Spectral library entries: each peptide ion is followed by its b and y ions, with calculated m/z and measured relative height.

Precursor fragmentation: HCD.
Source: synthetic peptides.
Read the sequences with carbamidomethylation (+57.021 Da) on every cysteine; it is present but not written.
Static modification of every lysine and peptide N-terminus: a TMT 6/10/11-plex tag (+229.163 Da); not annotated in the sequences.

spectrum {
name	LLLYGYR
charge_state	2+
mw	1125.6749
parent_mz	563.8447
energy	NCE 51
Mass|norm. int.|ion
175.119|0.64|y1
338.182|0.04|y2
343.254|1.00|b1
395.204|0.06|y3
456.338|0.94|b2
558.267|0.08|y4
569.422|0.36|b3
671.351|0.04|y5
732.486|0.03|b4
784.435|0.05|y6
789.507|0.01|b5
}

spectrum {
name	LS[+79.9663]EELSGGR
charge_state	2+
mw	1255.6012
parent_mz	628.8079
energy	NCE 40
Mass|norm. int.|ion
175.119|1.00|y1
232.140|0.13|y2
289.162|0.26|y3
343.254|0.95|b1
376.194|0.33|y4
489.278|0.96|y5
510.253|0.06|b2
618.321|0.56|y6
639.295|0.05|b3
747.363|0.42|y7
768.338|0.16|b4
968.454|0.05|b6
}

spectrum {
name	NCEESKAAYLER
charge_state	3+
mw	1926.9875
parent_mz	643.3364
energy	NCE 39
Mass|norm. int.|ion
175.119|1.00|y1
304.162|0.07|y2
344.213|0.16|b1
417.246|0.06|y3
504.244|0.11|b2
580.309|0.09|y4
583.840|0.19|y8++
603.813|0.23|b6++
633.286|0.13|b3
639.332|0.36|b7++
648.361|0.16|y9++
651.346|0.09|y5
674.850|0.69|b8++
712.883|0.08|y10++
722.383|0.13|y6
756.382|0.48|b9++
762.329|0.16|b4
792.898|0.16|y11++
812.924|0.21|b10++
849.361|0.07|b5
877.445|0.47|b11++
}

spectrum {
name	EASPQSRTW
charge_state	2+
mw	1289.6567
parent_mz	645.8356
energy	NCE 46
Mass|norm. int.|ion
205.097|0.16|y1
306.145|0.12|y2
359.213|0.47|b1
430.250|0.41|b2
462.246|0.05|y3
493.267|0.03|b7++
517.282|1.00|b3
549.278|0.05|y4
677.337|0.02|y5
742.393|0.14|b5
774.389|0.12|y6
829.425|0.07|b6
861.421|0.03|y7
932.458|0.16|y8
}

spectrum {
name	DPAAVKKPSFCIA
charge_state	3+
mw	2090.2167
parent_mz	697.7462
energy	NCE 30
Mass|norm. int.|ion
203.139|0.02|y2
345.197|1.00|b1
363.170|0.02|y3
513.287|0.04|b3
520.829|0.09|b6++
584.324|0.06|b4
683.393|0.05|b5
694.323|0.11|y6
699.458|0.25|b7++
704.923|0.03|y8++
754.457|0.03|y9++
789.976|0.04|y10++
791.500|0.03|b9++
865.034|0.02|b10++
874.021|0.47|y12++
1051.581|0.04|y7
}

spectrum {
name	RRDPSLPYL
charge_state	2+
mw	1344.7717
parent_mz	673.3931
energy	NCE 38
Mass|norm. int.|ion
132.102|0.01|y1
295.165|0.24|y2
377.730|0.02|b4++
386.271|0.24|b1
392.218|1.00|y3
421.246|0.14|b5++
477.788|0.18|b6++
505.302|0.13|y4
542.372|0.11|b2
607.846|0.15|b8++
657.399|0.38|b3
689.387|0.28|y6
841.484|0.01|b5
954.568|0.03|b6
960.515|0.03|y8
}

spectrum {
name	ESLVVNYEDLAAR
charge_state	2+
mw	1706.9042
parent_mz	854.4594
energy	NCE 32
Mass|norm. int.|ion
175.119|0.36|y1
246.156|0.04|y2
317.193|0.08|y3
359.213|0.41|b1
430.277|1.00|y4
446.245|0.25|b2
545.304|0.22|y5
559.329|0.42|b3
658.397|0.64|b4
674.347|0.06|y6
675.357|0.02|y12++
757.466|0.42|b5
837.410|0.11|y7
871.509|0.29|b6
951.453|0.21|y8
1034.572|0.10|b7
1050.521|0.35|y9
1149.590|0.24|y10
1163.615|0.10|b8
1262.674|0.12|y11
1278.641|0.48|b9
1349.706|0.33|y12
1391.726|0.06|b10
1462.763|0.06|b11
1533.800|0.09|b12
}